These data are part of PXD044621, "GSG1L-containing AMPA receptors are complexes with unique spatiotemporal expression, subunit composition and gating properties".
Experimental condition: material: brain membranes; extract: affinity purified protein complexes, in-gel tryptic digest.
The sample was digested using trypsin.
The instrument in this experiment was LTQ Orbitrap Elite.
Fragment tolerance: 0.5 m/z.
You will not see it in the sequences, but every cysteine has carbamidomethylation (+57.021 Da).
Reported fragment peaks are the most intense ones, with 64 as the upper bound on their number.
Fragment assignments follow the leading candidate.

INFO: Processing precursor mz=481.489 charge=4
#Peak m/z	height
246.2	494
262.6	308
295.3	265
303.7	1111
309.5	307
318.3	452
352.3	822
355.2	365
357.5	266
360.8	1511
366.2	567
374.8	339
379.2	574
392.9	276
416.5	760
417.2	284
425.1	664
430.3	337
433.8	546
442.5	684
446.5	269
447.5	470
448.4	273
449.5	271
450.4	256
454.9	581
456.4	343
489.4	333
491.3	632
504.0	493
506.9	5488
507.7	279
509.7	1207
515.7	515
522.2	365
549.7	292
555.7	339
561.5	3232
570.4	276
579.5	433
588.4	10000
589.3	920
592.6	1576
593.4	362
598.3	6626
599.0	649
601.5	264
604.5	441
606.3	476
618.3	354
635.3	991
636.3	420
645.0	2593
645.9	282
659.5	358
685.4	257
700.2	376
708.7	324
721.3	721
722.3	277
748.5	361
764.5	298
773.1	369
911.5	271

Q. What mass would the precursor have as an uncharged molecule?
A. 1921.927 Da [(m/z − 1.00728) × 4].

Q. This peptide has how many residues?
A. It has 15 residues.

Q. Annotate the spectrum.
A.
m/z 588.4: y9++
m/z 506.9: y8++
m/z 561.5: y13+++
m/z 645.0: y10++
m/z 509.7: y12-H2O+++
m/z 303.7: y5++
m/z 635.3: b5
m/z 721.3: y6
m/z 491.3: y4
m/z 379.2: b3
m/z 606.3: y5
m/z 636.3: b5 isotope
m/z 748.5: b6
m/z 618.3: b5-NH3
m/z 722.3: y6 isotope
m/z 911.5: b7

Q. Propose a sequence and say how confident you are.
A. LQHQQLYYQDDSTRK
Estimated confidence: 0.99
Also possible: none